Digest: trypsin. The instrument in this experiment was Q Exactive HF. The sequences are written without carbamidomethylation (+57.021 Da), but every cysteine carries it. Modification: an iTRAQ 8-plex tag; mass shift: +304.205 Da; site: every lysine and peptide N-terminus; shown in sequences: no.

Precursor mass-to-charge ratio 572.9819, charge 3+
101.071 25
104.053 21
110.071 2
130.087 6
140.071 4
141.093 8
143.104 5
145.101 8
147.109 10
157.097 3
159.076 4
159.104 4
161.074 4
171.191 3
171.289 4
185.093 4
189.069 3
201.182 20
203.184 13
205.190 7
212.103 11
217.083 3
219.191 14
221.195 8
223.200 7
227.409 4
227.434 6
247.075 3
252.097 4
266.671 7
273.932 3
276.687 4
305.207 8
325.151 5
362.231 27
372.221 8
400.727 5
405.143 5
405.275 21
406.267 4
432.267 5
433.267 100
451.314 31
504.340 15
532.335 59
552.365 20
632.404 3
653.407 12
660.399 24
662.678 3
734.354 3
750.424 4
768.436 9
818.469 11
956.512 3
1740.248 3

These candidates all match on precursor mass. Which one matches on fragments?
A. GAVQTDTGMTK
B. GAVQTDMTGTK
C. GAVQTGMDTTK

Option C, GAVQTGMDTTK. Matched b and y ions by option: 8 for A, 8 for B and 11 for C.

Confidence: 99%
Assignments:
ion	m/z
imm Q	101.07
imm M	104.05
internal TG	159.08
internal GM-CO	161.07
internal GM	189.07
internal MD	247.08
y2²⁺	276.69
b1	362.23
internal TGMD	405.14
a2	405.28
b2	433.27
y1	451.31
a3	504.34
b3	532.34
y2	552.37
y3	653.41
b4	660.40
y4-H2O	750.42
y4	768.44
b6	818.47
y6	956.51